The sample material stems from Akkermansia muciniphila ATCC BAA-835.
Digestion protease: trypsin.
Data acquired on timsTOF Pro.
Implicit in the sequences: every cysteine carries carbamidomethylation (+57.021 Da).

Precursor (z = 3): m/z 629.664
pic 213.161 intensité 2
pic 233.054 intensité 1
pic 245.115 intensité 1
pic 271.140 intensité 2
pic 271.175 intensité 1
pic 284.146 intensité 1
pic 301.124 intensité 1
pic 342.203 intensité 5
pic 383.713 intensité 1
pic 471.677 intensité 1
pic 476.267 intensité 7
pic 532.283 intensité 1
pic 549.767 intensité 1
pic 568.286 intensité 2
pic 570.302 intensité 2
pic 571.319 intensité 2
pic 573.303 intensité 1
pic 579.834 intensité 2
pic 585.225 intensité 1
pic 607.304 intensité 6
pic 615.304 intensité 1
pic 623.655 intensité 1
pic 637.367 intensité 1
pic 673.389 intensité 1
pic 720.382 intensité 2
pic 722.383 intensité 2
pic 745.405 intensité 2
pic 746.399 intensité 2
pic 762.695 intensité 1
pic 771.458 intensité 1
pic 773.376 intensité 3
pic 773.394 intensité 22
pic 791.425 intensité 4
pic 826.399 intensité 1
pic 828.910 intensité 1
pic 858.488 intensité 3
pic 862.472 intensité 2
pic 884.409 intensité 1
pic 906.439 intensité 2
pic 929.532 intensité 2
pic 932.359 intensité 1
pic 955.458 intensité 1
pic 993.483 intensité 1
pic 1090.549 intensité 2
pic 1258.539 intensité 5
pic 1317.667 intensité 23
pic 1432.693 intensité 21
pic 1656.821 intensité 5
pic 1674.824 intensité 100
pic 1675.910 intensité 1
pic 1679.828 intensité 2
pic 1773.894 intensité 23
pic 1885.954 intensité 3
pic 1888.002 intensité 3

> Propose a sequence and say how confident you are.
LVELDARPSDALMMAVR
Estimated probability: 99%

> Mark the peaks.
213.161 b2 | 342.203 b3 | 476.267 y4 | 607.304 y5 | 615.304 y11-17^2+ | 623.655 p-18^3+ | 720.382 y6 | 773.394 y14^2+ | 791.425 y7 | 828.910 y15-18^2+ | 906.439 y8 | 993.483 y9 | 1090.549 y10 | 1317.667 y12 | 1432.693 y13 | 1656.821 y15-18 | 1674.824 y15 | 1773.894 y16

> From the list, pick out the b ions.
b2 and b3.

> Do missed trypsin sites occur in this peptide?
It has none.